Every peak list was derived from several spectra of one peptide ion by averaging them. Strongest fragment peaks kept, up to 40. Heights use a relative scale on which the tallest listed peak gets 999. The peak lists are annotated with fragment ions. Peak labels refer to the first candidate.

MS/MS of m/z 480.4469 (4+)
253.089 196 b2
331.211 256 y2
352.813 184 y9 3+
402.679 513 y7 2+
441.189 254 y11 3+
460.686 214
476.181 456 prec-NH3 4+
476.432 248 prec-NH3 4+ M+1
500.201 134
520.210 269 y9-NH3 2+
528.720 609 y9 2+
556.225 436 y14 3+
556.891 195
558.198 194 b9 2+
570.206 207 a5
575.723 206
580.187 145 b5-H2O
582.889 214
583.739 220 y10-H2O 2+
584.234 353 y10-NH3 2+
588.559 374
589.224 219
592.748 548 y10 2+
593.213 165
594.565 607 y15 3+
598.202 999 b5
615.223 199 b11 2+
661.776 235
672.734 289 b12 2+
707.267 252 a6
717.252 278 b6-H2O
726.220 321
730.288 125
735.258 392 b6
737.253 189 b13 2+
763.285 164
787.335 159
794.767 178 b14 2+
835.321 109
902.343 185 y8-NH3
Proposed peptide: HDTEDHQHDGGDEDRR (99%)
Modified residues: none
Formula: C73H107N29O33
Calculated mass: 1917.7586 Da
Matched intensity: 75%
Cleavages seen: 10 of 15
Order not shown by the fragments: T3-D5, H8-D9

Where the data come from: Species of origin: Zea mays. Fragmentation = CID.